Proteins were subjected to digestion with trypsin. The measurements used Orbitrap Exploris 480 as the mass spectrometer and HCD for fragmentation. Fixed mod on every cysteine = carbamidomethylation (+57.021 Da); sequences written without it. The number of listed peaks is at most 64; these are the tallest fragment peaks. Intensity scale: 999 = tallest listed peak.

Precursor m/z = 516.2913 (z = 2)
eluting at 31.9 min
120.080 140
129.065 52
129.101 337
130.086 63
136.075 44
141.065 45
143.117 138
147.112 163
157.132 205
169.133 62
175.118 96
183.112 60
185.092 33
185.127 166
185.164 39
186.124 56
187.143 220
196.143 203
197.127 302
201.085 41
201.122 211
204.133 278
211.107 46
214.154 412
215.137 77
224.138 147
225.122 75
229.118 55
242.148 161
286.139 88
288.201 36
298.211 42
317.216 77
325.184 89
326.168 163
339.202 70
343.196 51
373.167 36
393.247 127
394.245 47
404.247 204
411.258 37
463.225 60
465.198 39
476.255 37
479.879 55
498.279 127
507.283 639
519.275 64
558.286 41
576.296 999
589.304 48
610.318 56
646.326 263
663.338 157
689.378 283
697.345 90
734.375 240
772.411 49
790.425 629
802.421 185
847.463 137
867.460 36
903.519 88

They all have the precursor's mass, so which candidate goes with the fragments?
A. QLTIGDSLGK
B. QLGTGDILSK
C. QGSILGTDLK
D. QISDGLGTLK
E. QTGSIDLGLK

A, namely QLTIGDSLGK. Number of matched b and y ions: 10 for A, 4 for B, 2 for C, 4 for D and 3 for E.

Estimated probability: 99%
Identified fragments:
129.101: y1-18
130.086: y1-17
147.112: y1
183.112: internal-SL-18
186.124: y2-18
187.143: internal-LT-28
197.127: internal-LT-18
201.122: internal-SL
204.133: y2
214.154: a2
215.137: internal-LT
224.138: b2-18
225.122: b2-17
242.148: b2
286.139: internal-IGD
317.216: y3
325.184: b3-18
326.168: b3-17
343.196: b3
373.167: internal-IGDS
404.247: y4
507.283: precursor-18^2
519.275: y5
558.286: y6-18
576.296: y6
610.318: b6-18
689.378: y7
697.345: b7-18
772.411: y8-18
790.425: y8
867.460: b9-18